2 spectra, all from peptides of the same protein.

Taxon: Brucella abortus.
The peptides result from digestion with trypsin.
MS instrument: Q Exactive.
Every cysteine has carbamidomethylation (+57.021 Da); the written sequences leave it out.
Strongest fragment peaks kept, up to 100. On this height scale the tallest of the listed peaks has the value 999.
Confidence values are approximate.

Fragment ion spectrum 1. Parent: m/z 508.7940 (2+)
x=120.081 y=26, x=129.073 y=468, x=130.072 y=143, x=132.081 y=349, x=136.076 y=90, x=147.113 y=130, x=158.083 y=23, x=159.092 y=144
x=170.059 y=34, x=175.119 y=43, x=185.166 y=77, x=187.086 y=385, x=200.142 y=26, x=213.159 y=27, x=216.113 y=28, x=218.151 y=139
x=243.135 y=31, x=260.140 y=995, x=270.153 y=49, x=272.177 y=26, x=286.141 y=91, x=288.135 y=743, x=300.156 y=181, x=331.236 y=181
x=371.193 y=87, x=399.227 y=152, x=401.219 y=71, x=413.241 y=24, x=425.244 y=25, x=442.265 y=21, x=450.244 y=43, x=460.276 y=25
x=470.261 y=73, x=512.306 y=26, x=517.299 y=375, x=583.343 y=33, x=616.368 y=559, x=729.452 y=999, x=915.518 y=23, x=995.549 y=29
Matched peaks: [(147.113, "y1 +K"), (218.151, "y2 +A"), (331.236, "y3 +L"), (460.276, "y4 +E"), (517.299, "y5 +G"), (616.368, "y6 +V"), (729.452, "y7 +L"), (288.135, "b2 +TW"), (401.219, "b3 +L"), (200.142, "y2-18"), (442.265, "y4-18"), (260.140, "a2"), (185.166, "internal-LV-28"), (213.159, "internal-LV"), (243.135, "internal-EL"), (286.141, "internal-VGE"), (300.156, "internal-GEL"), (371.193, "internal-GELA"), (399.227, "internal-LVGE"), (159.092, "imm W")]
ID: TWLVGELAK
Conf.: 99%

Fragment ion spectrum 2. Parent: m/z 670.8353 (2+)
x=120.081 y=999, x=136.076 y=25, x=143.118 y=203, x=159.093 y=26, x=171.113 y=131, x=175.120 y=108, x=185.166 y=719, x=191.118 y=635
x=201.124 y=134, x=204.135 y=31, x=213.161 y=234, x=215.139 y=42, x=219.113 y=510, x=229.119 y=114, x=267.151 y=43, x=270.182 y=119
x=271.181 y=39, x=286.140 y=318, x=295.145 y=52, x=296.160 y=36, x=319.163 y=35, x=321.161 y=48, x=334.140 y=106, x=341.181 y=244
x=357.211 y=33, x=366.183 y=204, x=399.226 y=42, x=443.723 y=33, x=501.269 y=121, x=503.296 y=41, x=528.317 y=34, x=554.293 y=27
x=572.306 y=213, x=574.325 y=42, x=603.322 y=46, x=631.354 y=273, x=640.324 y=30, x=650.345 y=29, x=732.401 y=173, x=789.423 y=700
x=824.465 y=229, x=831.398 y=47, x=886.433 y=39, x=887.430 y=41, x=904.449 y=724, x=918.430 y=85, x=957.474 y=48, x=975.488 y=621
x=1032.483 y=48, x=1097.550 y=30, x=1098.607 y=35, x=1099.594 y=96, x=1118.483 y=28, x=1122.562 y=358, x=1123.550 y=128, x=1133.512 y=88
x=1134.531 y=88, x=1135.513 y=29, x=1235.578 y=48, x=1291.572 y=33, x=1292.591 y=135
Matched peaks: [(175.120, "y1 +R"), (503.296, "y4 +NTL"), (631.354, "y6 +GA"), (732.401, "y7 +T"), (789.423, "y8 +G"), (904.449, "y9 +D"), (975.488, "y10 +A"), (1122.562, "y11 +F"), (219.113, "b2 +AF"), (366.183, "b3 +F"), (271.181, "y2-17"), (886.433, "y9-18"), (887.430, "y9-17"), (443.723, "y9-18^2"), (957.474, "y10-18"), (191.118, "a2"), (215.139, "internal-TL"), (267.151, "internal-FF-28"), (295.145, "internal-FF"), (334.140, "internal-FAD"), (120.081, "imm F")]
ID: AFFADGTGANTLR
Conf.: 99%

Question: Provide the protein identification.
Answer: Aminotransferase, class I (BruAb1_1374, Q57CC9).

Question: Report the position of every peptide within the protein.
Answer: TWLVGELAK (80-88), AFFADGTGANTLR (367-379).

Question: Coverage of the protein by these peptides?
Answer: Sequence coverage is 5% (22 of 410 residues).